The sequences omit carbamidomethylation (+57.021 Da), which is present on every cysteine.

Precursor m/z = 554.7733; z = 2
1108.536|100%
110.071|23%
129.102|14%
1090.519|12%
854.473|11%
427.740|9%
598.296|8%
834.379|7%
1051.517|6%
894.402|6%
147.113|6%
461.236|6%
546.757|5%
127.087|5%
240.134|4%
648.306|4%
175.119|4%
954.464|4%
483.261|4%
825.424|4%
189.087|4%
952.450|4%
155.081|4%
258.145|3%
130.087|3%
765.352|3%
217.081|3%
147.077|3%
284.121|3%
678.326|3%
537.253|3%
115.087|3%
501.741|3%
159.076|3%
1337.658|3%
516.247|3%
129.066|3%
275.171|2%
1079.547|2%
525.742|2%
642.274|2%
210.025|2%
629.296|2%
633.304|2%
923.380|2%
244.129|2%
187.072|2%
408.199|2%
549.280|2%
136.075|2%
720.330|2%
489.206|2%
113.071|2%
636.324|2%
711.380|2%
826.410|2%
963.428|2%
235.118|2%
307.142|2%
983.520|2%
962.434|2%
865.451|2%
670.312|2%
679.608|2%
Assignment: GPENLHGEQK
Estimated confidence: secure, 99%
Not ruled out: n/a
Modified residues: none
Elemental formula: C46H73N15O17
Theoretical neutral mass: 1107.5309 Da
Precursor mass error: +1.0 ppm
Matched intensity: 59%
Bonds covered: 8 of 9
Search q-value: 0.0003
Source protein: Ubiquitin carboxyl-terminal hydrolase 20 (USP20, Q9Y2K6)
Residues: 897-906
Taxon: Homo sapiens
Precursor neutral mass: 1107.532 Da
Peptide ends: one end was not made by the enzyme
Order taken from the database: G7-E8
Fragment annotation: 110.071 is imm. H, 127.087 is a2, 129.102 is y1-H2O, 130.087 is y1-NH3, 147.113 is y1, 155.081 is b2, 258.145 is y2-NH3, 275.171 is y2, 284.121 is b3, 461.236 is y4, 598.296 is y5, 648.306 is b6, 711.380 is y6, 825.424 is y7, 834.379 is b8, 954.464 is y8, 962.434 is b9, 1051.517 is y9, 1108.536 is prec

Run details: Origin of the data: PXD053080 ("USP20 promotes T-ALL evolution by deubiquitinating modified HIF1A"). organism=Homo sapiens. Sample details: material: cell lysate immunoprecipitate; genotype: USP20-Flag overexpression; treatment: anti-Flag (USP20-Flag) pull-down. The protein sample was treated with trypsin for digestion. These spectra were measured on Orbitrap Exploris 480. Fragment peaks have been charge-reduced to 1+ wherever their charge could be determined.